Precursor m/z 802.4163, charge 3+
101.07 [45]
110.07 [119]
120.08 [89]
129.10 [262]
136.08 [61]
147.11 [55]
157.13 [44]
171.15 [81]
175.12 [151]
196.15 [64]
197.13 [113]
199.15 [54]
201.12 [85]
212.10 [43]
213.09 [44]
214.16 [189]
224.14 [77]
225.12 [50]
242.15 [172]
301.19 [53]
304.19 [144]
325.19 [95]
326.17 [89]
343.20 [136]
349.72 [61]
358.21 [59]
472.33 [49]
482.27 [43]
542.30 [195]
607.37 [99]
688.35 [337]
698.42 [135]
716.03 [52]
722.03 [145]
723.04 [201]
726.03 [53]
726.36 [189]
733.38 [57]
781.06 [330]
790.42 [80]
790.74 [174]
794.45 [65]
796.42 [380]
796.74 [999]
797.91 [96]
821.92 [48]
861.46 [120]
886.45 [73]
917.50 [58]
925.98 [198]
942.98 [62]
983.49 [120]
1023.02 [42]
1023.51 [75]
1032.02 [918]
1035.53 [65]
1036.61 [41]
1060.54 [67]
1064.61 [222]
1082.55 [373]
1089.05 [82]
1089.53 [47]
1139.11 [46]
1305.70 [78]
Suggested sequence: QLTPDEKQEMLEQIDLYRR, 0.99
Modifications: none | Mass error: +8.9 ppm | Bonds covered: 9 of 18 | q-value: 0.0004 | From protein: DUF1722 domain-containing protein (DVU_2976, Q726Y0) | Protein positions: 309-327 | Organism: Nitratidesulfovibrio vulgaris | Observed mass: 2404.227 Da | Stretches of unproven order: Q1-L2, K7-Q8, E9-E12, Q13-D15, L16-R18
Fragment matches: 175.12 y1, 607.37 y4, 304.19 y4++, 482.27 y7++, 733.38 y11++, 861.46 y13++, 925.98 y14++, 983.49 y15++, 1032.02 y16++, 688.35 y16+++, 1082.55 y17++, 722.03 y17+++, 242.15 b2, 343.20 b3, 1023.02 y16-H2O++, 1023.51 y16-NH3++, 224.14 b2-H2O, 225.12 b2-NH3, 325.19 b3-H2O, 326.17 b3-NH3, 101.07 a1, 214.16 a2, 796.74 precursor-NH3+++, 213.09 int(PD), 136.08 Imm-Y

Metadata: The study's record names Nitratidesulfovibrio vulgaris str. Hildenborough and Methanococcus maripaludis S2. Sample conditions: material: whole cells; medium: CCMA medium, anaerobic, 37 °C; time: stationary phase. Proteolysis was carried out with trypsin. These are HCD spectra acquired on Orbitrap Exploris 480.